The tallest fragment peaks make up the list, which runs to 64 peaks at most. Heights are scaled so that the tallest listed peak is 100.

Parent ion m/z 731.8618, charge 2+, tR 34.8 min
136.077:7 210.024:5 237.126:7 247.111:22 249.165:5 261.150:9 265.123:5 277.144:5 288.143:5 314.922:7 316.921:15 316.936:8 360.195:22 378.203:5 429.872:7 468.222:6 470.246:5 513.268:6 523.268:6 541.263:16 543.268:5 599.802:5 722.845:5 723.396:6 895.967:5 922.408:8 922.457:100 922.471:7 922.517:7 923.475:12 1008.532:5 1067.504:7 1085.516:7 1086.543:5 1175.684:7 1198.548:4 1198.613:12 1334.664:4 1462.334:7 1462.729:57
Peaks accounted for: 136.077 [imm(Y)] | 237.126 [a2] | 247.111 [b2-H2O] | 265.123 [b2] | 360.195 [b3-H2O] | 378.203 [b3] | 541.263 [b4] | 543.268 [y8++] | 599.802 [y9++] | 722.845 [prec-H2O++] | 922.457 [y7] | 1085.516 [y8] | 1198.613 [y9]
Proposed peptides:
1. YTLYPNNFQFR (90%)
Monoisotopic mass: 1461.7041 Da
Precursor mass error: +3.4 ppm
Bonds covered: 3 of 10
Protein: Beta-hexosaminidase subunit alpha (Hexa, P29416)
Residues: 37-47
Protein's organism: Mus musculus
Order not fixed by the main ion series: Y1-T2, P5-R11

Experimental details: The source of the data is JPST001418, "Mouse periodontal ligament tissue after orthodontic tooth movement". The sample material stems from Mus musculus. The study profiles the extracellular matrix proteome of mouse molar periodontal ligament and how it changes under mechanical loading. Orthodontic tooth movement was induced with a coil spring for 14 days, the contralateral molar served as control, and the mesial (compression) and distal (tension) sides of the ligament were laser-microdissected and analysed separately. Recorded for this sample: strain: C57BL/6J; material: periodontal ligament, mesial side (compression); treatment: orthodontic tooth movement (Ni-Ti coil spring, 25 gf); time: 14 days. Proteins were digested with trypsin. MS/MS acquired on TripleTOF 5600.